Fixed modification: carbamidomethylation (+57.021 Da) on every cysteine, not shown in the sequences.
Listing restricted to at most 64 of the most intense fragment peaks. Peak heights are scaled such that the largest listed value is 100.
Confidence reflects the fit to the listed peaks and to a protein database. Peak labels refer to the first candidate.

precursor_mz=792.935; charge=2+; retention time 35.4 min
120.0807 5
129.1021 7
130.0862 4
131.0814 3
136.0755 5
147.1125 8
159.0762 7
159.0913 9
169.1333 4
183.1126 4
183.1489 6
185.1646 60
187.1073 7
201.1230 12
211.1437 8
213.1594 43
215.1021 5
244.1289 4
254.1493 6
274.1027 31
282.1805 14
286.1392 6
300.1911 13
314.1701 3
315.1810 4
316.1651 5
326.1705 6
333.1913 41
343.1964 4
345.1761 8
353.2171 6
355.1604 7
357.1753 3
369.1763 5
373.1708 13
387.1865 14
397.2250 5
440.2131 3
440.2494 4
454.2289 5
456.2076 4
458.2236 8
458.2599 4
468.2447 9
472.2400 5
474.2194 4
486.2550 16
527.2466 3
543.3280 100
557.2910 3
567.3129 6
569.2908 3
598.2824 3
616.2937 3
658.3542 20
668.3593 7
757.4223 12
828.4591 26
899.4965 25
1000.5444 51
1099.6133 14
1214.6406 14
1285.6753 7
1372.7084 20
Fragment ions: {"y1+ +K": 147.1125, "y2+ +W": 333.1913, "y4+ +PI": 543.3280, "y5+ +D": 658.3542, "y8+ +AAV": 899.4965, "y9+ +T": 1000.5444, "y10+ +V": 1099.6133, "y11+ +D": 1214.6406, "y12+ +A": 1285.6753, "y13+ +S": 1372.7084, "b2+ +VL": 213.1594, "b3+ +S": 300.1911, "b5+ +AD": 486.2550, "y1-H2O+": 129.1021, "y1-NH3+": 130.0862, "y2-H2O+": 315.1810, "y2-NH3+": 316.1651, "b3-H2O+": 282.1805, "b4-H2O+": 353.2171, "b5-H2O+": 468.2447, "b6-H2O+": 567.3129, "b7-H2O+": 668.3593, "a2+": 185.1646, "a5+": 458.2599, "internal SA-CO": 131.0814, "internal SA": 159.0762, "internal LS-H2O": 183.1126, "internal PI-CO": 183.1489, "internal DV-CO": 187.1073, "internal LS": 201.1230, "internal PI": 211.1437, "internal DV": 215.1021, "internal TAA": 244.1289, "internal SAD": 274.1027, "internal ADV": 286.1392, "internal DPI": 326.1705, "internal VTAA": 343.1964, "internal AAVD": 357.1753, "internal SADV": 373.1708, "internal LSAD": 387.1865, "internal PIW": 397.2250, "Imm-W": 159.0913}
Proposed peptide: VLSADVTAAVDPIWK, confident
Bonds covered: 10 of 14; Source protein: M18 family aminopeptidase (lap, B5Y7J5); Position in protein: 332-346; Order not fixed by the main ion series: V1-L2, A8-V10, P12-I13

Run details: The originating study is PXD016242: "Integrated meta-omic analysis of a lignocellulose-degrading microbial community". Experimental condition: organism: SEM1b microbial consortium (Ruminiclostridium thermocellum, Coprothermobacter proteolyticus, Methanothermobacter thermautotrophicus and others); material: cells from culture; medium: spruce cellulose medium; time: 18 h. Proteins were proteolysed with trypsin. The peptide ions were fragmented by HCD; the mass spectrometer was Q Exactive.